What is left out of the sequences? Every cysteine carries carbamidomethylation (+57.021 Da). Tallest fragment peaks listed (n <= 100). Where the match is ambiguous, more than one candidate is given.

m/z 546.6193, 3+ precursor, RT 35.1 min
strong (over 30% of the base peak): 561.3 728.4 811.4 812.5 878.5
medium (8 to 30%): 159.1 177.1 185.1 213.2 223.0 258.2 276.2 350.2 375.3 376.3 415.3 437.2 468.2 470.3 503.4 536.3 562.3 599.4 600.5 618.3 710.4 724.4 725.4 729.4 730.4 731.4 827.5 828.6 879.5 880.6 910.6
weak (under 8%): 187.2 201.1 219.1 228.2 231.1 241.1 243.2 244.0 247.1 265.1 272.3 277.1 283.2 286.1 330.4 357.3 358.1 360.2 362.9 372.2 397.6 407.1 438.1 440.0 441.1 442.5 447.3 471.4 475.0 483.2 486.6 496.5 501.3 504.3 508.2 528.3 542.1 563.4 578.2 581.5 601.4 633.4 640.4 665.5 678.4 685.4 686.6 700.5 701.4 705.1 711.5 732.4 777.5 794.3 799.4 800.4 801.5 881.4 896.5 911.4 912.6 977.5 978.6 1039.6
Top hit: KVELEEVSYWVEK (99%)
Mods: none
Chemical formula: C76H116N16O24
Theoretical neutral mass: 1636.8348 Da
Explained intensity: 45%
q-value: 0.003
Fragment ions: {"y2 +EK": 276.2, "y3 +V": 375.3, "y4 +W": 561.3, "y5 +Y": 724.4, "y6 +S": 811.4, "y7 +V": 910.6, "y8 +E": 1039.6, "b2 +KV": 228.2, "b4 +EL": 470.3, "b5 +E": 599.4, "b6 +E": 728.4, "b7 +V": 827.5, "y2-H2O": 258.2, "b6-H2O": 710.4, "b8-H2O": 896.5, "imm W": 159.1, "b4 isotope": 471.4, "y4 isotope": 562.3, "y5 isotope": 725.4, "b6 isotope": 729.4, "y6 isotope": 812.5, "y7 isotope": 911.4}

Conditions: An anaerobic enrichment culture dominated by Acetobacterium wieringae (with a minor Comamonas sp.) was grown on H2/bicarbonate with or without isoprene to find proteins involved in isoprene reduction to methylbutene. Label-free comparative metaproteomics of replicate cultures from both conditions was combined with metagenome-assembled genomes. Conditions of this sample: organism: enrichment culture (Acetobacterium wieringae and Comamonas sp.); material: cells; medium: H2/bicarbonate minimal medium; treatment: isoprene; time: 10 days. Enzyme used for proteolysis: trypsin. Mass spectrometer Orbitrap Fusion Lumos, fragmentation HCD. MS2 resolution: low (0.5 m/z tolerance).